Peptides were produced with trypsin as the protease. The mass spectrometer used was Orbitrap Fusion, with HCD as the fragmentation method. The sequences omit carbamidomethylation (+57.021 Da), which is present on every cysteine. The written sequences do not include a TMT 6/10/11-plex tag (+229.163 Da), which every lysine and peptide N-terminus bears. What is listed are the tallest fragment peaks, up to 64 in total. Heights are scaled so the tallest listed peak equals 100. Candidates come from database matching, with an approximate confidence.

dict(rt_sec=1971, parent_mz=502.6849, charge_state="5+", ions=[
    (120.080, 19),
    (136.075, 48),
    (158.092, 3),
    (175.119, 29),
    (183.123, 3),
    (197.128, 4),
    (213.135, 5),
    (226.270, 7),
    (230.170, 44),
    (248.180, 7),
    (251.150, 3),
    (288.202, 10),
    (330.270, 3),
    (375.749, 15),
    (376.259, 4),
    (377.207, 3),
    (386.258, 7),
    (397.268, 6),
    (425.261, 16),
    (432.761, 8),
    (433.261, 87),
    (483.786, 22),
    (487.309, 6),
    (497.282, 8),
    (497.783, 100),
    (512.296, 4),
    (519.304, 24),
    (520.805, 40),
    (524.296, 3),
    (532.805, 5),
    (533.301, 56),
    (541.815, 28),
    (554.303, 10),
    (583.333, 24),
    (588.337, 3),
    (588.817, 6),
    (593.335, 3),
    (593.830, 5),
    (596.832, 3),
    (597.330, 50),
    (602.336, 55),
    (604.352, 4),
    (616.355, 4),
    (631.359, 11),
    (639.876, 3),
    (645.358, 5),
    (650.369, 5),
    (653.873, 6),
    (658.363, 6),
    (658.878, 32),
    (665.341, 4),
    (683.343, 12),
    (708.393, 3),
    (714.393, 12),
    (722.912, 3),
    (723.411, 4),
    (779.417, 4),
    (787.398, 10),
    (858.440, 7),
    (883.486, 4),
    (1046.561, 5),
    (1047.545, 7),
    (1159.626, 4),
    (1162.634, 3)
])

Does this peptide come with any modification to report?
No.

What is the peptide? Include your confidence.
YKDEAQLYKEEHLR, 99%

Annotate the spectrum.
175.119 [y1] | 288.202 [y2] | 425.261 [y3] | 213.135 [y3²⁺] | 554.303 [y4] | 683.343 [y5] | 520.805 [y6²⁺] | 602.336 [y7²⁺] | 658.878 [y8²⁺] | 722.912 [y9²⁺] | 375.749 [b2²⁺] | 433.261 [b3²⁺] | 497.783 [b4²⁺] | 533.301 [b5²⁺] | 597.330 [b6²⁺] | 653.873 [b7²⁺] | 158.092 [y1-NH3] | 665.341 [y5-H2O] | 512.296 [y6-NH3²⁺] | 593.335 [y7-H2O²⁺] | 650.369 [y8-NH3²⁺] | 714.393 [y9-NH3²⁺] | 524.296 [b5-H2O²⁺] | 588.817 [b6-NH3²⁺] | 645.358 [b7-NH3²⁺] | 1159.626 [b13-NH3²⁺] | 251.150 [HL internal] | 487.309 [KE internal] | 779.417 [YKEE internal] | 136.075 [imm. Y] | 230.170 [tag ion] | 723.411 [y9²⁺ 13C]